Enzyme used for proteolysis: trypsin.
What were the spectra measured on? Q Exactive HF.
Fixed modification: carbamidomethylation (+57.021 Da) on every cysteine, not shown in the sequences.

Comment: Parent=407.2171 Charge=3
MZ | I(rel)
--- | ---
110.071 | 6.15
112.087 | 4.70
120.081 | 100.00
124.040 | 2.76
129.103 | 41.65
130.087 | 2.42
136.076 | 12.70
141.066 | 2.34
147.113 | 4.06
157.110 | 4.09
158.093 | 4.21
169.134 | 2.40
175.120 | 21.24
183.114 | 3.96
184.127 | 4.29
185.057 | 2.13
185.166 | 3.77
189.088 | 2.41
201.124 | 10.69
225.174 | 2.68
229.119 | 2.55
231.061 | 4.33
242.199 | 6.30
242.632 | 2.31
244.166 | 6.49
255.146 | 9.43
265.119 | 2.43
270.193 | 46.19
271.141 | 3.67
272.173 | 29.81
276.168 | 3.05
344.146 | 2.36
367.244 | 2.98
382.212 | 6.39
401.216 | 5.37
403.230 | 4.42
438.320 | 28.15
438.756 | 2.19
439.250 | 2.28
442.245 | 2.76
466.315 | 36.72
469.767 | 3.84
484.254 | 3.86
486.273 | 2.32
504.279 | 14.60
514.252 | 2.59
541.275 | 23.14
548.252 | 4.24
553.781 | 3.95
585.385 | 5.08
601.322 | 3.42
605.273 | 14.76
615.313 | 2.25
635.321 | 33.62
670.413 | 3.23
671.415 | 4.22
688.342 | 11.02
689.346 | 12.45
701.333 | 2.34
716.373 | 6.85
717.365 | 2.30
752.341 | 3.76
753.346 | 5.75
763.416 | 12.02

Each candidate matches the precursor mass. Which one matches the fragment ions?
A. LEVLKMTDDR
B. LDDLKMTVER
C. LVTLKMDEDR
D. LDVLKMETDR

B, that is, LDDLKMTVER.

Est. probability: 99%
Marked peaks:
112.087	imm. R-17
157.110	y1-18
158.093	y1-17
175.120	y1
201.124	a2
229.119	b2
344.146	b3
382.212	y6^2
401.216	precursor-18^3
403.230	y3
438.756	y7^2
486.273	y4-18
504.279	y4
553.781	y9^2
635.321	y5
716.373	b6
763.416	y6